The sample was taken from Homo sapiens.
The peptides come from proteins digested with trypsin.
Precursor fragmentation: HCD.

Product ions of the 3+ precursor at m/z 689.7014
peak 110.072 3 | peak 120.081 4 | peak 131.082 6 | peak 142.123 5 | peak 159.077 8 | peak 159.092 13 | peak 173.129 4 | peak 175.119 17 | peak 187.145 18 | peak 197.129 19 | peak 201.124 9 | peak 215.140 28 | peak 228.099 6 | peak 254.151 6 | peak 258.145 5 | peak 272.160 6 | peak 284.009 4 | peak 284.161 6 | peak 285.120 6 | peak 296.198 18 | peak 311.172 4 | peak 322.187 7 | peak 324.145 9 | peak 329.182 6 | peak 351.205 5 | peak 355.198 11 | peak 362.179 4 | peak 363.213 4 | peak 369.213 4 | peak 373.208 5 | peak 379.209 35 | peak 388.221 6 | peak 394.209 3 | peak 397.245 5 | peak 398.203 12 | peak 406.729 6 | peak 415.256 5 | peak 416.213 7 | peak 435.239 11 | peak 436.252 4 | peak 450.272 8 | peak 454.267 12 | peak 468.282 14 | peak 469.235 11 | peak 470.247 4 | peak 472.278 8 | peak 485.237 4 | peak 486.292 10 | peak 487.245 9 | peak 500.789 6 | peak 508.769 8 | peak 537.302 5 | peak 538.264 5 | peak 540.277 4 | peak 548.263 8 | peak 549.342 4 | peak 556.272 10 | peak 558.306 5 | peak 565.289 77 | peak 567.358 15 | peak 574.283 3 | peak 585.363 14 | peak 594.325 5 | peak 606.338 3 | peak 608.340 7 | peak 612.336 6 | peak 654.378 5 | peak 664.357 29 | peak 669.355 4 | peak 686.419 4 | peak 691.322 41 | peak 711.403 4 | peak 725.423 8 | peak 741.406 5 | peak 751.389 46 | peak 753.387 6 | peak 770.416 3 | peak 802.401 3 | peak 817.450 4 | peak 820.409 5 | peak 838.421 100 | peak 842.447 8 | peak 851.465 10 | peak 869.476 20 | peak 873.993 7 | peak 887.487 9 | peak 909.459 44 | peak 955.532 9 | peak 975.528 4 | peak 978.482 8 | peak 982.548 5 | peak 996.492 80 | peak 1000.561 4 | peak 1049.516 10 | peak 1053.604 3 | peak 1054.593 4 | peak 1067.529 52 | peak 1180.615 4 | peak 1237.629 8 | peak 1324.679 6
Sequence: ITVTAVSASGLASASSVWGFR
Conf.: 99%
PTMs: none; Elemental formula: C92H147N25O29; Monoisotopic mass: 2066.0797 Da; Explained intensity: 67%; Source protein: Interleukin-27 receptor subunit alpha (IL27RA, Q6UWB1); Precursor neutral mass: 2066.082 Da
Peak identities:
- 838.421: y7
- 996.492: y9
- 565.289: y4
- 1067.529: y10
- 751.389: y6
- 909.459: y8
- 379.209: y3
- 664.357: y5
- 215.140: b2
- 869.476: b10-18
- 197.129: b2-18
- 296.198: b3-18
- 187.145: a2
- 175.119: y1
- 468.282: b5-18
- 585.363: b6
- 159.092: imm W
- 486.292: b5
- 1049.516: y10-18
- 887.487: b10
- 201.124: internal TV
- 159.077: internal SA
- 725.423: b8-18
- 978.482: y9-18
- 548.263: y4-17
- 1237.629: y12
- 322.187: y2
- 254.151: internal VTA-18
- 131.082: internal SA-28
- 272.160: internal VTA
- 329.182: internal AVSA
- 415.256: b4
- 373.208: internal TVTA
- 654.378: b7-18
- 397.245: b4-18
- 820.409: y7-18
- 258.145: internal AVS
- 1000.561: b11
- 362.179: y3-17
- 1180.615: y11
- 173.129: internal TV-28
- 120.081: imm F
- 1053.604: b12-18